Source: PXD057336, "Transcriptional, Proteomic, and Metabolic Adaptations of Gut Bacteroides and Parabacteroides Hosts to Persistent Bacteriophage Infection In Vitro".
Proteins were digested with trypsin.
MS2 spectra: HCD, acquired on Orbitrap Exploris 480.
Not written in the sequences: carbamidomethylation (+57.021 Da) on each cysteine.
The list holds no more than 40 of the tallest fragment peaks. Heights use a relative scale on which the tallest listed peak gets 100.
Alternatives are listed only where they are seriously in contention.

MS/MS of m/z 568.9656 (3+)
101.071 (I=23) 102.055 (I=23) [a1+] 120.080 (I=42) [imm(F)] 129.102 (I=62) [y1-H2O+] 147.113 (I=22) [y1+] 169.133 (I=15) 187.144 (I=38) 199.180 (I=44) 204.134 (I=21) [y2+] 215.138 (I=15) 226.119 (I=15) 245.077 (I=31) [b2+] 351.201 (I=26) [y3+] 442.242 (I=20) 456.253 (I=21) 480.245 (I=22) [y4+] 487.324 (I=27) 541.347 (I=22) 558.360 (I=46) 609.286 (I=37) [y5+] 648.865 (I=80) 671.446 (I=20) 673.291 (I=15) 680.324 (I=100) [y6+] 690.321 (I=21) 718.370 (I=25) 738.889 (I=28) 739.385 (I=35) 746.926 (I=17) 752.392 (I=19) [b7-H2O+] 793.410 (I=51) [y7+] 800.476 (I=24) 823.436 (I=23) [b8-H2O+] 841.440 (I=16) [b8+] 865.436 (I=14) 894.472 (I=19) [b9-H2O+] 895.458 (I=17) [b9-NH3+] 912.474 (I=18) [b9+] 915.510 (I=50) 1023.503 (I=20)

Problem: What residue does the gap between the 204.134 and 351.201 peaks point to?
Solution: The residue matching the gap of 147.067 is phenylalanine (F), residue mass 147.068.

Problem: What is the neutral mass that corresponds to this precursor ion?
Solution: First m/z − 1.00728, then × 3: 1703.875 Da.

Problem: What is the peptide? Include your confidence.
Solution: EDLLKGNAAIAEEFGK
Confidence in the match: confident, 99%
Probably mixed in: DKFGNQVDELALQVK (3+), giving y4+ (487.324) | y5+ (558.360) | y6+ (671.446) | b6+ (690.321) | y8+ (915.510)